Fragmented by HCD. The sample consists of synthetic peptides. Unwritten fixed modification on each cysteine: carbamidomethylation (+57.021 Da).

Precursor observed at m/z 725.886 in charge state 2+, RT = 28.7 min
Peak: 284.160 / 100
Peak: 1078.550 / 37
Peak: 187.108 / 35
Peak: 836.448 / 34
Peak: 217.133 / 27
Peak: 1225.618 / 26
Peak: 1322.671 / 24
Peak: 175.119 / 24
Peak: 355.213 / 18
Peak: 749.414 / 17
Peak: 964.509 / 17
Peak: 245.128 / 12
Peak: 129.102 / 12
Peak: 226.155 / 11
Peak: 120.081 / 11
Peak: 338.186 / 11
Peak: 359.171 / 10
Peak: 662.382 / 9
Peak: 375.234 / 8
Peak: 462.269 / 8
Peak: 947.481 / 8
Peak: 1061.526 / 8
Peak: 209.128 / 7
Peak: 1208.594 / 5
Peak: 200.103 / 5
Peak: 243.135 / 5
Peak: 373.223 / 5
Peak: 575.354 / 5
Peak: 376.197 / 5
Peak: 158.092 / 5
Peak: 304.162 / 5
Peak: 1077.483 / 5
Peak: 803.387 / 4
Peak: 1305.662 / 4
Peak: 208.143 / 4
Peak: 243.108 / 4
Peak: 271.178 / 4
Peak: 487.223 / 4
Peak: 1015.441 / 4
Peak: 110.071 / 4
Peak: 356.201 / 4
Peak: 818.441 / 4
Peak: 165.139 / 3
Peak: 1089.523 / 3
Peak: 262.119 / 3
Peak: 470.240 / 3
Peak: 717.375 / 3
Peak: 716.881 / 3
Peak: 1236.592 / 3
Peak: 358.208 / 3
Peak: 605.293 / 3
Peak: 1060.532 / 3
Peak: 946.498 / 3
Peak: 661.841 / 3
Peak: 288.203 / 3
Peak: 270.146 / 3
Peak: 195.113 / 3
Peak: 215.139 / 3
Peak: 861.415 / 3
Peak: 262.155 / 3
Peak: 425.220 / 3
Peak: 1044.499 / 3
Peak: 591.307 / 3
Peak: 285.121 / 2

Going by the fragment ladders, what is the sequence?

With a charge of 2+, the precursor at m/z 725.886 amounts to 1449.757 Da as a neutral molecule.

y series, read from the C-terminus, starting from water plus a proton (19.018):
y1 175.119: +156.101 = R
y2 288.203: +113.084 = L/I
y3 375.234: +87.031 = S
y4 462.269: +87.035 = S
y5 575.354: +113.085 = L/I
y6 662.382: +87.028 = S
y7 749.414: +87.032 = S
y8 836.448: +87.034 = S
y9 964.509: +128.061 = Q
y10 1078.550: +114.041 = N
y11 1225.618: +147.068 = F
y12 1322.671: +97.053 = P
Difference between MH+ and the last y ion: 128.09 = K

b fragments, read from the N-terminus, starting with one proton (1.007):
b2 226.155: +225.148 = perhaps K + P (order unknown)
b3 373.223: +147.068 = F

KPFNQSSSLSSLR is the matched peptide, and its calculated mass is 1449.758 Da. Telling L from I takes more than these masses.

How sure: 99%
Marked peaks:
m/z 175.119: y1
m/z 288.203: y2
m/z 375.234: y3
m/z 462.269: y4
m/z 575.354: y5
m/z 662.382: y6
m/z 749.414: y7
m/z 836.448: y8
m/z 964.509: y9
m/z 1078.550: y10
m/z 1225.618: y11
m/z 1322.671: y12
m/z 661.841: y12++
m/z 226.155: b2
m/z 373.223: b3
m/z 158.092: y1-NH3
m/z 271.178: y2-NH3
m/z 358.208: y3-NH3
m/z 818.441: y8-H2O
m/z 946.498: y9-H2O
m/z 947.481: y9-NH3
m/z 1060.532: y10-H2O
m/z 1061.526: y10-NH3
m/z 1208.594: y11-NH3
m/z 208.143: b2-H2O
m/z 209.128: b2-NH3
m/z 355.213: b3-H2O
m/z 356.201: b3-NH3
m/z 470.240: b4-NH3
m/z 716.881: p-H2O++
m/z 717.375: p-NH3++
m/z 217.133: PF-CO internal
m/z 243.108: NQ internal
m/z 245.128: PF internal
m/z 262.119: FN internal
m/z 359.171: PFN internal
m/z 120.081: Imm-F